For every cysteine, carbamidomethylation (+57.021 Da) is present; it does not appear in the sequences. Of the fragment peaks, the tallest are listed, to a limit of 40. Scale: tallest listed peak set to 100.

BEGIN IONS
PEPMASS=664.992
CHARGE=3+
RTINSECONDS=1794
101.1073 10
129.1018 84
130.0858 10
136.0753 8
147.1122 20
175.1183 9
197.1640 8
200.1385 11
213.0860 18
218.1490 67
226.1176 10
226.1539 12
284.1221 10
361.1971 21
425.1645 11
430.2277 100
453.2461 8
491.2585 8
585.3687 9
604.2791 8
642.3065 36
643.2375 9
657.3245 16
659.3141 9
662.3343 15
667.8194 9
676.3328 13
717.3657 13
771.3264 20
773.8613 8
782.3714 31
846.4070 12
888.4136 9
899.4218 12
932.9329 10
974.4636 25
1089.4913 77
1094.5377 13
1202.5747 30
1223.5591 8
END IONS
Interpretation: KPEDWDKPQNIPDPDAK
Assignment confidence: 99%
Other possibilities: none
PTMs: none; Chemical formula: C88H133N23O30; Matched intensity: 67%; Bond coverage: 8 of 16; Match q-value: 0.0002; From protein: Calreticulin (LOC116307343, A0A6P8J0L6); Protein positions: 231-247; Order not fixed by the main ion series: E3-D6, P8-I11, P12-D13, P14-D15
Explained peaks: y4+ = 430.2277, y1-H2O+ = 129.1018, y2+ = 218.1490, y6+ = 642.3065, b13++ = 782.3714, y1+ = 147.1122, b6+ = 771.3264, int. PD = 213.0860, b11++ = 676.3328, y10+ = 1094.5377, b7+ = 899.4218, b2+ = 226.1539, int. PDPD = 425.1645, y2-H2O+ = 200.1385, int. PDA = 284.1221, y16++ = 932.9329, y1-NH3+ = 130.0858, a1+ = 101.1073, int. PQ = 226.1176, int. PEDWD = 643.2375, b11-NH3++ = 667.8194, prec-NH3+++ = 659.3141, b15++ = 888.4136, b13-NH3++ = 773.8613, int. PQNI = 453.2461
Another precursor seems to contribute: KIDQEINEWR, charge 2, m/z 665.84; its peaks: y1+ = 175.1183, y2+ = 361.1971, y4+ = 604.2791, y5+ = 717.3657, y6+ = 846.4070, y7+ = 974.4636, y8+ = 1089.4913, y9+ = 1202.5747

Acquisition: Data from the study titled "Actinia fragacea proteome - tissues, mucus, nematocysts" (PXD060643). Species of origin: Actinia fragacea. Recorded for this sample: extract: SDT buffer protein extract, trypsin digest. Digested with trypsin. MS/MS acquired on Q Exactive HF.